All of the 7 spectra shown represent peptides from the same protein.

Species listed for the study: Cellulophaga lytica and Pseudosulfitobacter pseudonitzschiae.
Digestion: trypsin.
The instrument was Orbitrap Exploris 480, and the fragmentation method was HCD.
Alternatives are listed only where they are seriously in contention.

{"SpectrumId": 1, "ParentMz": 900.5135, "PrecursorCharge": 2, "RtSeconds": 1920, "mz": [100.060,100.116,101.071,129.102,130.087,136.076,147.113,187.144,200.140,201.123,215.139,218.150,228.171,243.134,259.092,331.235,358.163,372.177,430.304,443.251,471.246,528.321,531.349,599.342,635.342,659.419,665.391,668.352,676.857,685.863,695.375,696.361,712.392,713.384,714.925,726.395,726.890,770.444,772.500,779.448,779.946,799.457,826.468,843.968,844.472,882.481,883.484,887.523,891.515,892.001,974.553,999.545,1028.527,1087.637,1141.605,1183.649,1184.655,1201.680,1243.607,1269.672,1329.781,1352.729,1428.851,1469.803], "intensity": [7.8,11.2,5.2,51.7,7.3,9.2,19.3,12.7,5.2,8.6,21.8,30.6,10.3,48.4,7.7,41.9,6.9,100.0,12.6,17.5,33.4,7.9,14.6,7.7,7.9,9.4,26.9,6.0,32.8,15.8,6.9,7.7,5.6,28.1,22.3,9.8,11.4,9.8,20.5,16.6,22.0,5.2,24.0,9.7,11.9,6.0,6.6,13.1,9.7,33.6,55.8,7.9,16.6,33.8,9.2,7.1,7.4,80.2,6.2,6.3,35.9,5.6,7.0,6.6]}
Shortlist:
1. IEEVKNLSDLQTVLAK (prob. 99%)
Annotation:
372.18	b3
1201.68	y11
974.55	y9
129.10	y1-H2O
243.13	b2
331.24	y3
1329.78	y12
1087.64	y10
892.00	p-NH3++
471.25	b4
676.86	b12-H2O++
218.15	y2
713.38	b6
665.39	y12++
826.47	b7
714.93	y13++
779.95	y14++ 13C
215.14	a2
772.50	y7
147.11	y1
443.25	a4
1028.53	b9
779.45	y14++
685.86	b12++
531.35	y5
887.52	y8
430.30	y4
844.47	y15++ 13C
726.89	b13-NH3++
228.17	internal VK
726.40	b13-H2O++
770.44	y14-H2O++
843.97	y15++
1141.61	b10
201.12	y2-NH3
635.34	b11++
259.09	internal EE
599.34	b5
696.36	b6-NH3
1184.66	y11-NH3
130.09	y1-NH3
1428.85	y13
695.38	b6-H2O
358.16	internal EEV
1269.67	b11
101.07	imm Q
200.14	y2-H2O

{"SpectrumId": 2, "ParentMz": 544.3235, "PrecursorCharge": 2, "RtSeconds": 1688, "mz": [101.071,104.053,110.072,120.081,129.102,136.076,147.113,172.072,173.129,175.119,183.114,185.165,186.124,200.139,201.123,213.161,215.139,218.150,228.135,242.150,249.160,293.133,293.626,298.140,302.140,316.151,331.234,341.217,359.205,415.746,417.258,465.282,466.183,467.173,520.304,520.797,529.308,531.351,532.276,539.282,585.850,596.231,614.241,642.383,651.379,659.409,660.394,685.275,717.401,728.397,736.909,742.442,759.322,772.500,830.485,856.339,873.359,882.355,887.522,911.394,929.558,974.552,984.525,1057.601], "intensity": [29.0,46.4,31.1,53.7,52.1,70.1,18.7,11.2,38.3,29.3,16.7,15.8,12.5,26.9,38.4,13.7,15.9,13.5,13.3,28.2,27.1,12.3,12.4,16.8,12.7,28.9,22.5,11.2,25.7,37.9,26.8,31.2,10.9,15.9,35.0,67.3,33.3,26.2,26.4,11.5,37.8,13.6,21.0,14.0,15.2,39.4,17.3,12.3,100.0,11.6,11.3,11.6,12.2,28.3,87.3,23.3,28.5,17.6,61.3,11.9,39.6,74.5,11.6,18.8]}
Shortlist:
1. LSDLQTVLAK (prob. 99%)
Annotation:
974.55	y9
887.52	y8
129.10	y1-H2O
659.41	y6
201.12	b2
173.13	a2
101.07	imm Q
316.15	b3
772.50	y7
200.14	y2-H2O
531.35	y5
331.23	y3
147.11	y1
298.14	b3-H2O
183.11	b2-H2O
642.38	y6-NH3
218.15	y2
539.28	b5-H2O

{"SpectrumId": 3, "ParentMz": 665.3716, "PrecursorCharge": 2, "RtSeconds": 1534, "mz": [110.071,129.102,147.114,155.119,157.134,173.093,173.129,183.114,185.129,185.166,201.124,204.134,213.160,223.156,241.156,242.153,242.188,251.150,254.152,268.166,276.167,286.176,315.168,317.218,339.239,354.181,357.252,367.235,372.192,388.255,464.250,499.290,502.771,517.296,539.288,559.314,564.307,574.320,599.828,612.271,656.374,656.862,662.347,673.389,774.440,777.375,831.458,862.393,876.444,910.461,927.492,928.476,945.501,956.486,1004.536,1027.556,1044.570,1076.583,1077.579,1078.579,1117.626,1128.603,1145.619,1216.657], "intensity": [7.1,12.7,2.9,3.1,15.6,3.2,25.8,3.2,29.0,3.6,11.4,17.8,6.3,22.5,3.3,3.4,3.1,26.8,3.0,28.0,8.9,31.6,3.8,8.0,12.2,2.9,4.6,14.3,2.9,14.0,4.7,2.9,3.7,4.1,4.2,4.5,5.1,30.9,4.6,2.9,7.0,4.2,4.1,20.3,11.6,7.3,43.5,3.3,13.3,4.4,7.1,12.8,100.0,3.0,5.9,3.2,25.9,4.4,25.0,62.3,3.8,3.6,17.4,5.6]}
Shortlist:
1. LATVNGTVGEALGK (prob. 99%)
Annotation:
945.50	y10
831.46	y9
286.18	b3
574.32	y6
185.13	b2
268.17	b3-H2O
1044.57	y11
173.13	internal TV-CO
673.39	y7
204.13	y2
1145.62	y12
157.13	a2
367.24	b4-H2O
388.26	y4
928.48	y10-NH3
129.10	y1-H2O
774.44	y8
201.12	internal TV
317.22	y3
927.49	y10-H2O
656.37	p-H2O++
1216.66	y13
564.31	y12-H2O++
464.25	y10-H2O++
599.83	y13-H2O++
539.29	b6-NH3
656.86	p-NH3++
517.30	y5
315.17	internal TVN
242.15	internal ALG
183.11	internal TV-H2O
173.09	internal AT
499.29	b5
147.11	y1

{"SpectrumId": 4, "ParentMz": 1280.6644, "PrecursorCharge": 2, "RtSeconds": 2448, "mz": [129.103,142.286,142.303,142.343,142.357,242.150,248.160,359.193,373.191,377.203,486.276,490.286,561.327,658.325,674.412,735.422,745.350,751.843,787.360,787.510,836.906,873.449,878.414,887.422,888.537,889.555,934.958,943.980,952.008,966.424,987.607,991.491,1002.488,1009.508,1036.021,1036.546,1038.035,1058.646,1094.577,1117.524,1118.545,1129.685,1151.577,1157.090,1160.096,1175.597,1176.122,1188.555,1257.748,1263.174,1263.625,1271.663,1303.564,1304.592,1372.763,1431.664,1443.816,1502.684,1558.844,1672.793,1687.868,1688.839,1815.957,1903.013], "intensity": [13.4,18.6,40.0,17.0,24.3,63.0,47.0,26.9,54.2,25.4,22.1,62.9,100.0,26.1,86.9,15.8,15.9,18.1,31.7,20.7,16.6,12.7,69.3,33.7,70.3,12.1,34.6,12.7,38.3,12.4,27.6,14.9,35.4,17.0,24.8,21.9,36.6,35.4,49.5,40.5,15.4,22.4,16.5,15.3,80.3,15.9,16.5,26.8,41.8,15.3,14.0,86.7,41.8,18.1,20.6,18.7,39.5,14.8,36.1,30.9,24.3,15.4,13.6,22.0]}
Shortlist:
1. LQMLGDSKEDADQAAVTILALETK (prob. 99%)
Annotation:
561.33	y5
674.41	y6
1271.66	p-H2O++
1160.10	y22++
888.54	y8
878.41	b17-H2O++
242.15	b2
490.29	y4
373.19	b3
1094.58	y21++
248.16	y2
1257.75	y12
1303.56	b12
1117.52	b10
1443.82	y14
952.01	y18++
1038.04	y20++
1558.84	y15
1058.65	y10
1002.49	b9
934.96	b18-H2O++
887.42	b17++
787.36	b15++
1672.79	b16
987.61	y9
359.19	y3-H2O
1188.56	b11
658.33	b6
377.20	y3
1036.02	b20++
1687.87	y16
1129.69	y11
486.28	b4
1903.01	y18
1372.76	y13
1431.66	b13
751.84	b14++
1009.51	y19++
836.91	b16++
1151.58	y22-NH3++
745.35	b7
1157.09	b22++
991.49	b19-H2O++
1502.68	b14
1815.96	y17
129.10	y1-H2O
873.45	b8
943.98	b18++

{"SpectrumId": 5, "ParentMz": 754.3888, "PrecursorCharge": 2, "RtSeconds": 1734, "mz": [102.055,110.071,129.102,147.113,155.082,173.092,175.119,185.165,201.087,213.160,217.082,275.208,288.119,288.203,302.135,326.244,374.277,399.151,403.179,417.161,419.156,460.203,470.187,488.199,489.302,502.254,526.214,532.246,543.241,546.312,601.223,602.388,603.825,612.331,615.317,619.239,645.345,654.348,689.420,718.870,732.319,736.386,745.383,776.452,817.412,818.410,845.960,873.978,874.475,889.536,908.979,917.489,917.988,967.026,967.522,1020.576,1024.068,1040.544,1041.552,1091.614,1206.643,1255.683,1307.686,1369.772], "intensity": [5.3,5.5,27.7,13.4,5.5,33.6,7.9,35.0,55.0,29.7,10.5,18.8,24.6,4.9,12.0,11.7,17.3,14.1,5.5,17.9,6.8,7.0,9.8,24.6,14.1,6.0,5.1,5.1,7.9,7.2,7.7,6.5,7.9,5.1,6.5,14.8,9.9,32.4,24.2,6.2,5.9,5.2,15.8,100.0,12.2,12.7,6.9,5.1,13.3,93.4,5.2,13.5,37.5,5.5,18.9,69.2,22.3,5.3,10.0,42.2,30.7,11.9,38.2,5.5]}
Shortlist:
1. AETDAMLSSLDVKK (prob. 99%)
Annotation:
776.45	y7
889.54	y8
1020.58	y9
201.09	b2
1091.61	y10
1307.69	y12
173.09	a2
654.35	y12++
1206.64	y11
129.10	y1-H2O
288.12	internal TDA
488.20	b5
689.42	y6
275.21	y2
417.16	b4
374.28	y3
745.38	p-H2O++
619.24	b6
399.15	b4-H2O
489.30	y4
147.11	y1
302.14	b3
217.08	internal TD
645.35	y12-H2O++
470.19	b5-H2O
603.83	y11++
601.22	b6-H2O
546.31	y10++
460.20	a5
602.39	y5
718.87	y13++
732.32	b7
102.06	imm E

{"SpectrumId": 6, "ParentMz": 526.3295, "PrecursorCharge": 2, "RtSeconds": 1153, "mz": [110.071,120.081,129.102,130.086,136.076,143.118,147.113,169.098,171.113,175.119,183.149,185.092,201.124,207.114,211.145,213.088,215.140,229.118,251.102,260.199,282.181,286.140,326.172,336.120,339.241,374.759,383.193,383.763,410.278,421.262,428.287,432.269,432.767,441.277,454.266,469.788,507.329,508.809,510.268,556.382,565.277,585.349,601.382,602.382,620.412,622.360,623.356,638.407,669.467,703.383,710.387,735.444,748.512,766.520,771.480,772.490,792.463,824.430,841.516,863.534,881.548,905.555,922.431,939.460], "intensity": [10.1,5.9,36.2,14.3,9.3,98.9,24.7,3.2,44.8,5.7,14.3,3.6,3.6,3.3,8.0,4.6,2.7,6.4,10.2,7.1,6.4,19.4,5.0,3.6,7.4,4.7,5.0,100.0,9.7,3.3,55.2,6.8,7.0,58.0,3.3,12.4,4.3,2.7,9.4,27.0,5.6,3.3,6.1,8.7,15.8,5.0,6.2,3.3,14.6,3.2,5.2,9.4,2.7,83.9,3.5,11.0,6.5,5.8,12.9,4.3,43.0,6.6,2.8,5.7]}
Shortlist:
1. GIDPIKPALK (prob. 99%)
Annotation:
383.76	y7++
143.12	a2
766.52	y7
441.28	y8++
428.29	y4
171.11	b2
881.55	y8
129.10	y1-H2O
556.38	y5
147.11	y1
286.14	b3
620.41	internal PIKPAL
669.47	y6
183.15	internal PI-CO
130.09	y1-NH3
410.28	y4-H2O
211.15	internal PI
339.24	internal PIK
260.20	y2
432.77	y8-NH3++
432.27	y8-H2O++
905.56	b9
792.46	b8
282.18	internal PAL
229.12	internal ID
383.19	b4
326.17	internal IDP
213.09	internal DP
507.33	internal PIKPA
863.53	y8-H2O
201.12	internal ID-CO
185.09	internal DP-CO
454.27	internal DPIK
169.10	internal PA

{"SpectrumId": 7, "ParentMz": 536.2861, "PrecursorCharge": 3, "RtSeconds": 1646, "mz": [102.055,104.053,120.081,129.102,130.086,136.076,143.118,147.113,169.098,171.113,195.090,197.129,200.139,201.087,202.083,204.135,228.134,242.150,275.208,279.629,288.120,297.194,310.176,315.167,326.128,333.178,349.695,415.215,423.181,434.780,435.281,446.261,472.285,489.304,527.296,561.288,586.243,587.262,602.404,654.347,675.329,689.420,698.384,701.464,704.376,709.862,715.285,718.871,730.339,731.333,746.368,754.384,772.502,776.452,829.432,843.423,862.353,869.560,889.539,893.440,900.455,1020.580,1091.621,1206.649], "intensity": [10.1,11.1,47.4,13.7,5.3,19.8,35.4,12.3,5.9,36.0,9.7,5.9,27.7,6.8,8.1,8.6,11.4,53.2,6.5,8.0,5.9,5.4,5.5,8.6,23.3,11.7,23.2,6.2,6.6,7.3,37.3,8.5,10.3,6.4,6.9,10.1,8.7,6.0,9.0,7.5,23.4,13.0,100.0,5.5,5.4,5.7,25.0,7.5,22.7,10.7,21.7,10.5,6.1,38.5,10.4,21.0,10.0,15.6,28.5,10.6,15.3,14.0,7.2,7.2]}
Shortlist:
1. VAETDAMLSSLDVKK (prob. 99%)
Annotation:
776.45	y7
171.11	b2
143.12	a2
889.54	y8
1020.58	y9
129.10	y1-H2O
689.42	y6
147.11	y1
104.05	imm M
754.38	y14++
102.06	imm E
718.87	y13++
654.35	y12++
1206.65	y11
1091.62	y10
275.21	y2
489.30	y4
587.26	b6
288.12	internal TDA
709.86	y13-H2O++
130.09	y1-NH3

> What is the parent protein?
Endothelin-converting enzyme 1 (Celly_1578, F0RA58, Cellulophaga lytica).

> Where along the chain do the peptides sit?
GIDPIKPALK (134-143), IEEVKNLSDLQTVLAK (145-160), LSDLQTVLAK (151-160), LQMLGDSKEDADQAAVTILALETK (222-245), VAETDAMLSSLDVKK (268-282), AETDAMLSSLDVKK (269-282), LATVNGTVGEALGK (365-378).

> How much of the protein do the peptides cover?
The sequence coverage is 79 of 694 residues, equal to 11%.